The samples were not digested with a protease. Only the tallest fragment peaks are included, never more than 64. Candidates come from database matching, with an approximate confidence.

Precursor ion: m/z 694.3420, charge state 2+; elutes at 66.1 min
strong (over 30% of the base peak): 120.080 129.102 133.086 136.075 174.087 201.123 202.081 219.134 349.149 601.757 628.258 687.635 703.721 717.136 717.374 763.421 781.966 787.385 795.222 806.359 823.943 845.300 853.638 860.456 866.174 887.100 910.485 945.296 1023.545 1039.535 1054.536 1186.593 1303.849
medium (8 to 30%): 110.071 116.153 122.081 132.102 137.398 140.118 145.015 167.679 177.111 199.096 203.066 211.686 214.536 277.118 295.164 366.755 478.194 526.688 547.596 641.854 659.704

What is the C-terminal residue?
Leucine or isoleucine (L/I)

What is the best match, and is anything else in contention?
NSFEFKSLTDSL
Confidence: near certain

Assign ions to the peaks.
y(1) at 132.102 | y(2) at 219.134 | y(7) at 763.421 | y(8) at 910.485 | y(9) at 1039.535 | y(10) at 1186.593 | b(2) at 202.081 | b(3) at 349.149 | b(4) at 478.194 | b(9) at 1054.536 | y(2)-18 at 201.123 | a(2) at 174.087 | immonium F at 120.080

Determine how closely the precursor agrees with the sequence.
theoretical_mz=694.3406; error=+2.0 ppm.

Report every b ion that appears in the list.
b2, b3, b4 and b9.